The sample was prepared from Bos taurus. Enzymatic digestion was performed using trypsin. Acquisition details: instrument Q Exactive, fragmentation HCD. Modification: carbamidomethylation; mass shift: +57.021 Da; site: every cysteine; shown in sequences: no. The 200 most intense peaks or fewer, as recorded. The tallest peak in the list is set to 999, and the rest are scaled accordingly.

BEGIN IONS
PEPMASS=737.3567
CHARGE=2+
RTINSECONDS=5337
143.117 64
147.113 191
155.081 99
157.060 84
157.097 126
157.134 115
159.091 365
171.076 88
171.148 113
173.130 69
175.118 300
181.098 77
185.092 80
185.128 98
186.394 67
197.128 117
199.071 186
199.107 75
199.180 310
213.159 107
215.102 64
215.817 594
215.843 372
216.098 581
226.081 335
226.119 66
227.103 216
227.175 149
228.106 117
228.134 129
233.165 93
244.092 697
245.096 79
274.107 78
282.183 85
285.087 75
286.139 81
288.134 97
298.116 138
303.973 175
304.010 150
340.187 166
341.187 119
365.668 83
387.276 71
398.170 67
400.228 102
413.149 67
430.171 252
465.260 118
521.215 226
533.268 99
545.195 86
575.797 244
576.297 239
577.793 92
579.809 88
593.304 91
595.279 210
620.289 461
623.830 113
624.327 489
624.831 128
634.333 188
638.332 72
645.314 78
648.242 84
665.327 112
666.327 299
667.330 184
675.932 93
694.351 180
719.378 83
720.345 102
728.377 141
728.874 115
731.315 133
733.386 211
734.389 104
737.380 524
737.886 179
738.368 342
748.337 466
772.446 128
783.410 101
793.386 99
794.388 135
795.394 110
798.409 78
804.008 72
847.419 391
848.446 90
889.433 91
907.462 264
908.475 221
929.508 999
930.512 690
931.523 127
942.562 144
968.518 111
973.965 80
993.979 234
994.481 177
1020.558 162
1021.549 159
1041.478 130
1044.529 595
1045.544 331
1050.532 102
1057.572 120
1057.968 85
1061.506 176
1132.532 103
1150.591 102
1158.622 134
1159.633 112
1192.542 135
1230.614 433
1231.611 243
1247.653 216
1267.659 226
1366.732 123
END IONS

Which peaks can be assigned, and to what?
147.113 y1; 533.268 y4; 733.386 y6; 929.508 y8; 465.260 y8++; 1044.529 y9; 1230.614 y10; 244.092 b2; 430.171 b3; 545.195 b4; 226.081 b2-H2O; 413.149 b3-NH3; 216.098 a2; 159.091 imm(W); 245.096 b2 iso1; 734.389 y6 iso1; 930.512 y8 iso1; 931.523 y8 iso2; 1231.611 y10 iso1

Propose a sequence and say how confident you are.
NEWDPVISWAEK
Estimated confidence: 99%

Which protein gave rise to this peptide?
ATP synthase mitochondrial F1 complex assembly factor 2 (ATPAF2, Q1LZ96), residues 156 to 167.